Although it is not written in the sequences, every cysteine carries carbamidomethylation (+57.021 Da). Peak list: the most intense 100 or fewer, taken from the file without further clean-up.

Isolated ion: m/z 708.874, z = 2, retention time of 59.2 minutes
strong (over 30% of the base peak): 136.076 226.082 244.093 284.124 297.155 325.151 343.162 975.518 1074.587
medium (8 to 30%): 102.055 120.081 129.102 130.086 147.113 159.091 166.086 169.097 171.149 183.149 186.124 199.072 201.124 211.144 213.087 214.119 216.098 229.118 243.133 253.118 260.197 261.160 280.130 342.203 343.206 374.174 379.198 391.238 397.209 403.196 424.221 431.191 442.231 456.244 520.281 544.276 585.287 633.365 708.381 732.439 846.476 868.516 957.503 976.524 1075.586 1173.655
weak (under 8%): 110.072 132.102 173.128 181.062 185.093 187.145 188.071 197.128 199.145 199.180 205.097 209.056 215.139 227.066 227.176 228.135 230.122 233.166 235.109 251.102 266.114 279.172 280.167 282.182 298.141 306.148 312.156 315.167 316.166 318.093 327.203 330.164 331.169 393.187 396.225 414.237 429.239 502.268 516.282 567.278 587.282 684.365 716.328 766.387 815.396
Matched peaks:
244.09	b2
226.08	b2-H2O
343.16	b3
975.52	y8
325.15	b3-H2O
1074.59	y9
520.28	y4
229.12	int VE
633.37	y5
846.48	y7
342.20	int VIE
147.11	y1
391.24	y3
201.12	int VE-CO
129.10	y1-H2O
442.23	b4
456.24	int ENVI
260.20	y2
102.06	a1
1173.66	y10
243.13	int IE
976.52	y8 isotope
186.12	int NV-CO
424.22	b4-H2O
374.17	int IEM
957.50	y8-H2O
171.15	int VV-CO
130.09	y1-NH3
214.12	int NV
1075.59	y9 isotope
216.10	a2
732.44	y6
227.07	b2-NH3
315.17	a3
230.12	int VE isotope
502.27	y4-H2O
215.14	int IE-CO
414.24	a4
199.15	int VV
327.20	int NVI
Suggested sequence: ENVVENVIEMLK
Estimated confidence: 0.99
Alternative assignments: none found
Modifications: none
Calculated monoisotopic mass: 1415.7330 Da
Explained intensity: 58%
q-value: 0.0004
Source protein: E3 ubiquitin-protein ligase TOM1 (TOM1, Q03280)
Residues: 996-1007
Precursor neutral mass: 1415.733 Da
Cleavage: one end was not made by the enzyme

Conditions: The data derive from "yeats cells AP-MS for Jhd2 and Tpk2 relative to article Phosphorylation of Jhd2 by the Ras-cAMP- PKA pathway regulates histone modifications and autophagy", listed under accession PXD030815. Source species: Saccharomyces cerevisiae. Experimental condition: material: affinity-purified protein complexes from cell lysate; medium: YPD rich medium; time: grown to OD600 1.0; extract: anti-FLAG or IgG bead affinity purification, on-bead trypsin digest. Digestion: trypsin. Spectra were recorded on Q Exactive HF using HCD fragmentation.